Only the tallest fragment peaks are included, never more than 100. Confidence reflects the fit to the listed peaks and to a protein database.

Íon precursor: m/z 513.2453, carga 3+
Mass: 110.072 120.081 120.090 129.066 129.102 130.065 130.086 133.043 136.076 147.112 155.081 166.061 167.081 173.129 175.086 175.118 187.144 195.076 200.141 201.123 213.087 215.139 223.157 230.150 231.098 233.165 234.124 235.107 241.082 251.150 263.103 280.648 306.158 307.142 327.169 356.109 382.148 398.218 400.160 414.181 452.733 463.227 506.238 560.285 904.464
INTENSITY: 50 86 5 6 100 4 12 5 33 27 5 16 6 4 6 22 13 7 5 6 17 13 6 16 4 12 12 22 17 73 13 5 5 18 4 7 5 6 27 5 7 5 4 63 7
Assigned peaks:
y1 +K: 147.112
y2 +C[Carbamidomethyl]: 307.142
y4 +GV: 463.227
y5 +P: 560.285
y5++: 280.648
y8 +DTK: 904.464
y8++: 452.733
y1-H2O: 129.102
y1-NH3: 130.086
b2-H2O: 241.082
b3-H2O: 356.109
a2: 231.098
int PGVC[Carbamidomethyl]: 414.181
F immonium: 120.081
C(cam) immonium: 133.043
Top hit: EEDFIDTKPGVC[Carbamidomethyl]K 90%
Mods: carbamidomethylation on C12
Molecular formula: C66H104N16O24S
Precursor error: +0.7 ppm
Explained intensity: 47%
Source protein: Uncharacterized protein (DPMN_145644, A0A9D4J1D9)
Residues whose order the peaks leave open: E1-I5, D6-K8, G10-V11

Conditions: Derived from Dreissena polymorpha. Peptides were produced with trypsin as the protease. MS/MS acquired on Q Exactive HF.